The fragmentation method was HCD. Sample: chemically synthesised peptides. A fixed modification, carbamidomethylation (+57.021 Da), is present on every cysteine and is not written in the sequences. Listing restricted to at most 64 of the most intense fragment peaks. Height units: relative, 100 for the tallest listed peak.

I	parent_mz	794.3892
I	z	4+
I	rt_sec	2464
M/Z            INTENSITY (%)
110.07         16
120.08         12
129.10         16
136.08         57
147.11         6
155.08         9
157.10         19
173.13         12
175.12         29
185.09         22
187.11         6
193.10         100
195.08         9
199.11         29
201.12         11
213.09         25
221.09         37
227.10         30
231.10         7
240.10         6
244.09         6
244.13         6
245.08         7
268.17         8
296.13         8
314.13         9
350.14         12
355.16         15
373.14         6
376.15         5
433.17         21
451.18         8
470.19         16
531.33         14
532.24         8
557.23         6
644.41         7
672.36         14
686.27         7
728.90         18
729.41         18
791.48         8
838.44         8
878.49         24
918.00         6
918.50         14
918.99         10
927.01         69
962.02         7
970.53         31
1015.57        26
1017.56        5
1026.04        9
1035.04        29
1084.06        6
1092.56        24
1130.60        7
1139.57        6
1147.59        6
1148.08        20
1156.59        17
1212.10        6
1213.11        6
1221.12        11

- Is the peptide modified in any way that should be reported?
  Nope.

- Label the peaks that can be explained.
  y1 +R (175.12), y5 (531.33), y6 +I (644.41), y7 +F (791.48), y9 +HS (1015.57), y10 +D (1130.60), y12^2 +GR (672.36), y13^2 +L (728.90), y16^2 +GLE (878.49), y17^2 +P (927.01), y18^2 +S (970.53), y19^2 +E (1035.04), y20^2 +D (1092.56), y21^2 +Q (1156.59), y22^2 +E (1221.12), b2 +GY (221.09), b3 +E (350.14), b4 +T (451.18), y17-H2O^2 (918.00), y17-NH3^2 (918.50), y18-NH3^2 (962.02), y19-H2O^2 (1026.04), y21-H2O^2 (1147.59), y21-NH3^2 (1148.08), y22-H2O^2 (1212.10), b4-H2O (433.17), b5-H2O (532.24), a2 (193.10), internal PG (155.08), internal SP-CO (157.10), internal TV-CO (173.13), internal SP (185.09), internal VS (187.11), internal PE-CO (199.11), internal TV (201.12), internal ET-H2O (213.09), internal PE (227.10), internal ET (231.10), internal QD (244.09), internal DE (245.08), internal PGL (268.17), internal SPE-H2O (296.13), internal SPE (314.13), internal PEQ (355.16), internal EQD (373.14), internal PEQD (470.19), internal PEQDES (686.27), imm. H (110.07), imm. F (120.08), imm. Y (136.08), y13^2 13C (729.41)

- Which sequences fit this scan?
  #1 GYETVSPEQDESPGLELGRDHSFIATIAR, probability 99%

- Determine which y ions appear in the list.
  y1, y5, y6, y7, y9, y10, y12, y13, y16, y17, y18, y19, y20, y21 and y22.

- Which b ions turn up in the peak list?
  b2, b3 and b4.

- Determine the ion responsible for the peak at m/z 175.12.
  The signal at m/z 175.12 corresponds to y1, namely the last residue (R), charge 1+.